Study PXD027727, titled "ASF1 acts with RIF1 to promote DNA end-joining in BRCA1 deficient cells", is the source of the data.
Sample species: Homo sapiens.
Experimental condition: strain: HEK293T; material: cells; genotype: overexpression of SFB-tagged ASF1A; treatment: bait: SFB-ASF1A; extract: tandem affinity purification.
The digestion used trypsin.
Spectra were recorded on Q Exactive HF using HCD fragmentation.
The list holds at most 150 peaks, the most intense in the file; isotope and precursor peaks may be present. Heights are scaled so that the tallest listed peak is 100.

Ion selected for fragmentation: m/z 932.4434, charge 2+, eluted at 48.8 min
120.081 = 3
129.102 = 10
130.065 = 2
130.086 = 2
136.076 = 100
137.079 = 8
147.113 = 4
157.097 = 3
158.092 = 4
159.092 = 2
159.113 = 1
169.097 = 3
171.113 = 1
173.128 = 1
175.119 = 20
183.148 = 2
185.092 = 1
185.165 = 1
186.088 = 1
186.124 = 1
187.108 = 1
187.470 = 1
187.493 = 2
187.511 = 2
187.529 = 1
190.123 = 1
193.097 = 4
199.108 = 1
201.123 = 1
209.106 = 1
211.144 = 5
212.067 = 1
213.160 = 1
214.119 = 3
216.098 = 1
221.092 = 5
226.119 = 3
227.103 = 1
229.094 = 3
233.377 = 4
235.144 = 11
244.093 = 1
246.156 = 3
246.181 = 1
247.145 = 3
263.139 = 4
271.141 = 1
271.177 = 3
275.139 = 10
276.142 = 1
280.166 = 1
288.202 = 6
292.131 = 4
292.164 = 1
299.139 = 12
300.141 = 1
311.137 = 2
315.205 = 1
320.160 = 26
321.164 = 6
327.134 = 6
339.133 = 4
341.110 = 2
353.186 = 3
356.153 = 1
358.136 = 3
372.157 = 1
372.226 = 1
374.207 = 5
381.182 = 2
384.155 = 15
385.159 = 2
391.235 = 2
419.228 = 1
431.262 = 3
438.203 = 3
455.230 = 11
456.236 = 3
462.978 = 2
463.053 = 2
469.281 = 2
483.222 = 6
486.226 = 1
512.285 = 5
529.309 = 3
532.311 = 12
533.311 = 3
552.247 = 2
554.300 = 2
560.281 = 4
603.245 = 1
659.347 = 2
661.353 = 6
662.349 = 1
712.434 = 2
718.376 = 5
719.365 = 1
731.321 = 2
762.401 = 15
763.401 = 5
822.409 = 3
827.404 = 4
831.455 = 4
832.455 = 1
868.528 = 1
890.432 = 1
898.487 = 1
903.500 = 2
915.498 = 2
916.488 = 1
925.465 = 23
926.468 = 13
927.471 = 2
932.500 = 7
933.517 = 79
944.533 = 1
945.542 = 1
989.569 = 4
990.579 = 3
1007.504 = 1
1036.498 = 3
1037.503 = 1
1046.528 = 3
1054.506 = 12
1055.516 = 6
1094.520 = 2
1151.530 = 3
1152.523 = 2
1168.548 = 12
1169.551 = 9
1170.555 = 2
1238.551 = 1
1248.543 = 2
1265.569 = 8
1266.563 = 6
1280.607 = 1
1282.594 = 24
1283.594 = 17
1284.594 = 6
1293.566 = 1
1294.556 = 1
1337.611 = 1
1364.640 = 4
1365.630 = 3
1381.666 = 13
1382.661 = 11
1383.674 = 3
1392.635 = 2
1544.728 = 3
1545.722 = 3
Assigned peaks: 175.119 -> y1 +R, 288.202 -> y2 +L, 431.262 -> y3 +E[Methyl], 532.311 -> y4 +T, 661.353 -> y5 +E, 762.401 -> y6 +T, 925.465 -> y7 +Y, 1054.506 -> y8 +E, 1168.548 -> y9 +N, 1282.594 -> y10 +N, 1381.666 -> y11 +V, 1544.728 -> y12 +Y, 157.097 -> b2 +VG, 320.160 -> b3 +Y, 483.222 -> b4 +Y, 158.092 -> y1-NH3, 271.177 -> y2-NH3, 1036.498 -> y8-H2O, 1151.530 -> y9-NH3, 1265.569 -> y10-NH3, 1364.640 -> y11-NH3, 129.102 -> a2, 292.164 -> a3, 455.230 -> a4, 186.124 -> internal VN-CO, 193.097 -> internal GY-CO, 214.119 -> internal VN, 216.098 -> internal NE-CO, 221.092 -> internal GY, 229.094 -> internal NN, 235.144 -> internal YV-CO, 244.093 -> internal NE, 263.139 -> internal YV, 299.139 -> internal YY-CO, 327.134 -> internal YY, 358.136 -> internal NNE, 384.155 -> internal GYY, 136.076 -> imm Y, 137.079 -> imm Y isotope, 300.141 -> internal YY-CO isotope, 321.164 -> b3 isotope, 385.159 -> internal GYY isotope, 456.236 -> a4 isotope, 533.311 -> y4 isotope, 763.401 -> y6 isotope, 926.468 -> y7 isotope, 927.471 -> y7 2nd isotope, 1037.503 -> y8-H2O isotope, 1055.516 -> y8 isotope, 1152.523 -> y9-NH3 isotope, 1169.551 -> y9 isotope, 1170.555 -> y9 2nd isotope, 1266.563 -> y10-NH3 isotope, 1283.594 -> y10 isotope, 1284.594 -> y10 2nd isotope, 1382.661 -> y11 isotope, 1383.674 -> y11 2nd isotope, 1545.722 -> y12 isotope
Match: VGYYVNNEYTETE[Methyl]LR [0.90]
Mods: methylation on E13
Elemental formula: C83H122N20O29
Share of listed intensity explained: 65%
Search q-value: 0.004
Protein: Histone chaperone ASF1A (ASF1A, Q9Y294)
Location: 109-123
Organism: Homo sapiens
Observed mass: 1862.872 Da